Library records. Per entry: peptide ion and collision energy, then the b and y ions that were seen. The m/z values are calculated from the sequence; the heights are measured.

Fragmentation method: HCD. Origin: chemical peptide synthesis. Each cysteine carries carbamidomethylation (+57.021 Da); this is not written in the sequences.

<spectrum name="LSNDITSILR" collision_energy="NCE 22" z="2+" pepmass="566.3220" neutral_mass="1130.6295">
<peak_mz>175.119 201.123 288.203 315.166 401.287 430.193 466.264 488.319 509.780 543.277 589.367 644.325 702.451 731.357 817.478 844.441 931.521 957.525 1018.553</peak_mz>
<int>74 303 104 57 52 300 254 231 130 213 999 51 325 6 246 26 514 21 281</int>
<ann>"y(1)" "b(2)" "y(2)" "b(3)" "y(3)" "b(4)" "y(8)^2" "y(4)" "y(9)^2" "b(5)" "y(5)" "b(6)" "y(6)" "b(7)" "y(7)" "b(8)" "y(8)" "b(9)" "y(9)"</ann>
</spectrum>

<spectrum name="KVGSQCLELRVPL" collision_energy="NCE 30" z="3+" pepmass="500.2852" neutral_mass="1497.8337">
<peak_mz>132.102 228.171 229.155 250.645 328.223 330.660 372.224 484.324 500.283 500.286 586.316 597.408 635.850 636.342 660.313 684.377 685.877 726.451 773.397 839.535 902.440 999.566 1015.524</peak_mz>
<int>213 61 527 79 31 177 175 198 885 885 590 683 601 428 451 57 149 999 95 208 58 52 23</int>
<ann>"y(1)" "b(2)" "y(2)" "b(5)^2" "y(3)" "b(6)^2" "b(4)" "y(4)" "b(5)" "y(8)^2" "b(10)^2" "y(5)" "b(11)^2" "y(11)^2" "b(6)" "b(12)^2" "y(12)^2" "y(6)" "b(7)" "y(7)" "b(8)" "y(8)" "b(9)"</ann>
</spectrum>

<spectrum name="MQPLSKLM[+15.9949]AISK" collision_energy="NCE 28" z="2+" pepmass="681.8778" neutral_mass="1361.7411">
<peak_mz>147.113 234.145 260.106 357.159 418.266 552.328 557.275 565.301 565.309 678.385 806.480 893.512 1103.649 1129.611</peak_mz>
<int>79 79 414 18 20 999 22 23 23 38 36 109 620 21</int>
<ann>"y(1)" "y(2)" "b(2)" "b(3)" "y(4)" "y(10)^2" "b(5)" "y(5)" "b(10)^2" "y(6)" "y(7)" "y(8)" "y(10)" "b(10)"</ann>
</spectrum>

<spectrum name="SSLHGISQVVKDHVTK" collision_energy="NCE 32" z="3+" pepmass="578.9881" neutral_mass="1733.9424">
<peak_mz>147.113 175.071 248.160 347.229 364.208 405.709 413.743 425.214 463.277 482.236 484.288 570.822 595.320 599.315 626.338 655.875 682.352 694.868 724.404 727.410 744.402 794.926 810.410 826.478 909.479 925.547 1008.547 1140.637</peak_mz>
<int>999 130 603 121 74 76 165 235 79 199 235 214 716 373 155 754 162 307 724 502 244 139 426 421 226 83 105 37</int>
<ann>"y(1)" "b(2)" "y(2)" "y(3)" "y(6)^2" "b(8)^2" "y(7)^2" "b(4)" "y(8)^2" "b(5)" "y(4)" "y(10)^2" "b(6)" "y(5)" "b(12)^2" "y(12)^2" "b(7)" "b(13)^2" "y(13)^2" "y(6)" "b(14)^2" "b(15)^2" "b(8)" "y(7)" "b(9)" "y(8)" "b(10)" "y(10)"</ann>
</spectrum>

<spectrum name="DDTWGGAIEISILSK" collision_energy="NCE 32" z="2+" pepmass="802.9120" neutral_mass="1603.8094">
<peak_mz>147.113 231.061 234.145 332.109 347.229 460.313 547.345 575.210 637.361 660.429 703.268 789.472 816.352 902.556 973.593 1030.614 1087.636 1273.715</peak_mz>
<int>90 225 220 268 250 118 299 27 21 169 60 338 25 335 131 357 999 139</int>
<ann>"y(1)" "b(2)" "y(2)" "b(3)" "y(3)" "y(4)" "y(5)" "b(5)" "y(12)^2" "y(6)" "b(7)" "y(7)" "b(8)" "y(8)" "y(9)" "y(10)" "y(11)" "y(12)"</ann>
</spectrum>

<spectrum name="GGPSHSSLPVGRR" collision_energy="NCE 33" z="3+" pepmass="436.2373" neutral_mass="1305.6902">
<peak_mz>115.050 175.119 212.103 292.685 299.135 349.227 388.242 392.743 410.701 487.310 504.789 548.305 584.363 596.831 723.342</peak_mz>
<int>65 302 105 329 75 54 77 169 27 46 978 999 181 291 88</int>
<ann>"b(2)" "y(1)" "b(3)" "y(5)^2" "b(4)" "y(6)^2" "y(3)" "y(7)^2" "b(9)^2" "y(4)" "y(9)^2" "y(10)^2" "y(5)" "y(11)^2" "b(8)"</ann>
</spectrum>

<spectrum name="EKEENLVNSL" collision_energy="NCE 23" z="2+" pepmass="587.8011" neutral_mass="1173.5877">
<peak_mz>132.102 219.134 258.145 333.177 372.182 387.187 421.716 432.245 478.738 516.230 522.254 545.329 630.273 659.372 743.357 788.415 842.425 917.457 956.468 1043.500 1045.552</peak_mz>
<int>250 999 33 874 41 57 73 244 186 143 521 114 143 72 414 17 904 38 573 202 15</int>
<ann>"y(1)" "y(2)" "b(2)" "y(3)" "b(6)^2" "b(3)" "b(7)^2" "y(4)" "b(8)^2" "b(4)" "b(9)^2" "y(5)" "b(5)" "y(6)" "b(6)" "y(7)" "b(7)" "y(8)" "b(8)" "b(9)" "y(9)"</ann>
</spectrum>